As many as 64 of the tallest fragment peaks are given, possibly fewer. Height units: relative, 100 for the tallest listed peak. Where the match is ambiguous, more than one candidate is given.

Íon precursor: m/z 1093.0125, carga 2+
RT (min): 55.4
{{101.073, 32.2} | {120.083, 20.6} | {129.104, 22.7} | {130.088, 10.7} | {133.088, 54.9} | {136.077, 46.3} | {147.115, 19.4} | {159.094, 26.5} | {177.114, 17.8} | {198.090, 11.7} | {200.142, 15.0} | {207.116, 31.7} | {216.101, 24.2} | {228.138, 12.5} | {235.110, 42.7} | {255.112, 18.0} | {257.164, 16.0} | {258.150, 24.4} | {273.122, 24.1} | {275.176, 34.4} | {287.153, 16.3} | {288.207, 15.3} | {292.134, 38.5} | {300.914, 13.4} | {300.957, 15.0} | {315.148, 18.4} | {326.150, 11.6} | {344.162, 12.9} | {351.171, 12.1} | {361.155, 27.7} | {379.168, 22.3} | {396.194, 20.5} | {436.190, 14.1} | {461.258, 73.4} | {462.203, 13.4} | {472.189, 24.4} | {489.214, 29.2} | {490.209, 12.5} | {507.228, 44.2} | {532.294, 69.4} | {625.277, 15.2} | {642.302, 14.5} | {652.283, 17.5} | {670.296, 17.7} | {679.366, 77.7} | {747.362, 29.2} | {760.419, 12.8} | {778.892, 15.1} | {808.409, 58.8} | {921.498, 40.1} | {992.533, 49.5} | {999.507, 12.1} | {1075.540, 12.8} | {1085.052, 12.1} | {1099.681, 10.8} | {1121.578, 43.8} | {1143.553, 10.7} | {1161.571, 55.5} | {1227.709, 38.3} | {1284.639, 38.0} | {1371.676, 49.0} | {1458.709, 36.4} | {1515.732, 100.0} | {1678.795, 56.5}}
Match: YAGSQYGSSYEALEFAWQK (near certain, 99%)
Modifications: none
Molecular formula: C101H137N23O32
Precursor error: +13.9 ppm
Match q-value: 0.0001
Protein: AAA family ATPase (KII88_07360, A0AB35G0P0)
Residues: 70-88
Taxon: Leuconostoc gelidum
Residues the ladder does not order: Y1-A2
Peaks accounted for: 101.073 imm(Q), 120.083 imm(F), 129.104 y1-18, 130.088 y1-17, 136.077 imm(Y), 147.115 y1, 159.094 imm(W), 198.090 int. SQ-18, 207.116 a2, 216.101 int. SQ, 235.110 b2, 255.112 int. GSQ-18, 257.164 y2-18, 258.150 y2-17, 273.122 int. GSQ, 275.176 y2, 287.153 int. WQ-28, 292.134 b3, 315.148 int. WQ, 344.162 int. AGSQ, 351.171 a4, 361.155 b4-18, 379.168 b4, 436.190 int. GSQY, 461.258 y3, 489.214 b5-18, 507.228 b5, 532.294 y4, 642.302 a6, 652.283 b6-18, 670.296 b6, 679.366 y5, 808.409 y6, 921.498 y7, 992.533 y8, 1121.578 y9, 1284.639 y10, 1371.676 y11, 1458.709 y12, 1515.732 y13, 1678.795 y14

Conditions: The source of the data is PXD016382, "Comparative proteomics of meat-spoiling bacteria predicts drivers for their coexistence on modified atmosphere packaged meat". Conditions of this sample: material: bacterial cells; medium: meat simulation medium; time: exponential growth phase. The protease here was trypsin. Which instrument and fragmentation? Q Exactive HF-X and HCD.